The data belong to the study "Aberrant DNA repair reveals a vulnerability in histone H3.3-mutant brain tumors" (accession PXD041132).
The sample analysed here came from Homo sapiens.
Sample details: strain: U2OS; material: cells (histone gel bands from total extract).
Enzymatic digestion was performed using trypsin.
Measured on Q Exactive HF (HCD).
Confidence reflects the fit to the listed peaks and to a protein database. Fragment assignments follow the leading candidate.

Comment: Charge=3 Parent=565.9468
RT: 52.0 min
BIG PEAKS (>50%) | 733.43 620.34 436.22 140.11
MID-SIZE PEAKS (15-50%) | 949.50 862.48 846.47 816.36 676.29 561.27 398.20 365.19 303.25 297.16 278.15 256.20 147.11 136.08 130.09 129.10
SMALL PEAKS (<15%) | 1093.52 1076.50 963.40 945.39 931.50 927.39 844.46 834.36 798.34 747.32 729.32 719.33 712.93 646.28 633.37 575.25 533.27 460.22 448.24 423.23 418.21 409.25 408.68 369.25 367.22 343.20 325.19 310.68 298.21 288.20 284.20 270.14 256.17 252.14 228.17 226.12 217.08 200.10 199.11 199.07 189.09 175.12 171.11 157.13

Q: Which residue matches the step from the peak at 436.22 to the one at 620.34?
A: Delta = 184.12; match: lysine (K) with propionylation (residue mass 184.12).

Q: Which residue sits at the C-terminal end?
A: Lysine (K)

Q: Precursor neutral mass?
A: A neutral mass of 1694.819 Da follows from (m/z − 1.00728) × 3.

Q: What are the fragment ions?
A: 147.11 y_1+ | 278.15 y_2+ | 365.19 y_3+ | 436.22 y_4+ | 620.34 y_5+ | 310.68 y_5++ | 733.43 y_6+ | 367.22 y_6++ | 862.48 y_7+ | 949.50 y_8+ | 199.11 b_2+ | 270.14 b_3+ | 398.20 b_4+ | 561.27 b_5+ | 676.29 b_6+ | 834.36 b_8+ | 963.40 b_9+ | 1076.50 b_10+ | 129.10 y_1-H2O+ | 130.09 y_1-NH3+ | 418.21 y_4-H2O+ | 844.46 y_7-H2O+ | 423.23 y_7-NH3++ | 931.50 y_8-H2O+ | 252.14 b_3-H2O+ | 729.32 b_7-H2O+ | 816.36 b_8-H2O+ | 945.39 b_9-H2O+ | 171.11 a_2+ | 533.27 a_5+ | 189.09 internal-SE-CO | 199.07 internal-SE-H2O | 200.10 internal-AQ | 217.08 internal-SE | 228.17 internal-K[Propionyl]A-CO | 256.17 internal-K[Propionyl]A | 297.16 internal-PAQ | 298.21 internal-LK[Propionyl] | 325.19 internal-K[Propionyl]AS-H2O | 343.20 internal-K[Propionyl]AS | 369.25 internal-LK[Propionyl]A | 575.25 internal-PAQYD | 646.28 internal-PAQYDA | 136.08 imm(Y)

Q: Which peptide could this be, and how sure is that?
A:
1) TPAQYDASELK[Propionyl]ASMK	high, 85%
2) none of these	very low, 15%

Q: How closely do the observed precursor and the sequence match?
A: The mass error is 0.0 ppm, as the calculated m/z is 565.9468.

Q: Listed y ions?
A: y1, y2, y3, y4, y5, y6, y7 and y8.